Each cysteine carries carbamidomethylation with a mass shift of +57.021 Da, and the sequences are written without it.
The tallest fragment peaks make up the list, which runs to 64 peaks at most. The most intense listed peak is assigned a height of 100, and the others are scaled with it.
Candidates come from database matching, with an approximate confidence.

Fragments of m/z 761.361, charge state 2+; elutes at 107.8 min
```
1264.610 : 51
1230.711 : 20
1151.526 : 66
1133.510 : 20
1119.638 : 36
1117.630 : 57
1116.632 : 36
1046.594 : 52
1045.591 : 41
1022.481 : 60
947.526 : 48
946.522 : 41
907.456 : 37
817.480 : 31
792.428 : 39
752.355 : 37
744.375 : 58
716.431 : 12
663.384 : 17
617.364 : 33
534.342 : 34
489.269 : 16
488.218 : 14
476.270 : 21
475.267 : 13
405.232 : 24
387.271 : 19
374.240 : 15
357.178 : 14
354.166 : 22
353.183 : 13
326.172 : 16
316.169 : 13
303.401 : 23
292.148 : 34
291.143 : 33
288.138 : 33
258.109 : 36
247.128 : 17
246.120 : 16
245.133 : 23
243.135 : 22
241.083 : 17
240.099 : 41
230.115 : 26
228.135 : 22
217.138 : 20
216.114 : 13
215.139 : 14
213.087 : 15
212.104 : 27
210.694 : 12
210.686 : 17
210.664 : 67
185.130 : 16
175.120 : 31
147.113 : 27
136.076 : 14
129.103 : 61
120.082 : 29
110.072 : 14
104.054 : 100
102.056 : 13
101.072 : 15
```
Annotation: 387.271 y3 +RVL; 534.342 y4 +F; 663.384 y5 +E; 792.428 y6 +E; 907.456 y7 +D; 1022.481 y8 +D; 1151.526 y9 +E; 1264.610 y10 +I; 258.109 b2 +QE; 1133.510 y9-H2O; 240.099 b2-H2O; 241.083 b2-NH3; 353.183 b3-H2O; 354.166 b3-NH3; 101.072 a1; 230.115 a2; 752.355 precursor-H2O^2+; 102.056 immonium E; 120.082 immonium F
Sequences that fit:
#1 QEIEDDEEFRVL	confident
Formula: C65H100N16O26; Calculated monoisotopic mass: 1520.6995 Da; Share of listed intensity explained: 32%; Bond coverage: 8 of 11; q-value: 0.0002; From protein: LD06441p (mRpS35, Q9VZX6); Species: Drosophila melanogaster; Measured neutral mass: 1520.707 Da

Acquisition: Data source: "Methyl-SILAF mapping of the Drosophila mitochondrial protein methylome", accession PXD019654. Taxon: Drosophila melanogaster. The digestion used trypsin. Fragmentation method: HCD.